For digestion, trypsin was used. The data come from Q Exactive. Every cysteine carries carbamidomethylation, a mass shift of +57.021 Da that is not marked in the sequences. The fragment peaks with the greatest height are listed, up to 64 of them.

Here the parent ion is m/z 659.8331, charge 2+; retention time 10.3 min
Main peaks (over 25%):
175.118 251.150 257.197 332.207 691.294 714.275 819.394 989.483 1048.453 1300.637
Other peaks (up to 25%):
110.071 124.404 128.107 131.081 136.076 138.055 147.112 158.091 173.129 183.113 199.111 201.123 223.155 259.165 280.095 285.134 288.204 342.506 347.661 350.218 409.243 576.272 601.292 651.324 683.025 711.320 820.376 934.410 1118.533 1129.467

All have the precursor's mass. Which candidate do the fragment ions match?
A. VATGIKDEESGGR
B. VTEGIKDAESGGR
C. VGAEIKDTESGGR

Option B, VTEGIKDAESGGR. Matches among the b and y ions: 1 for A, 7 for B and 1 for C.

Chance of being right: 0.99
Annotation:
ion	m/z
y1-NH3+	158.091
a2+	173.129
y1+	175.118
b2-H2O+	183.113
b2+	201.123
y6+	576.272
y12-H2O++	601.292
precursor-NH3++	651.324
y7+	691.294
y8+	819.394
y10+	989.483
y11+	1118.533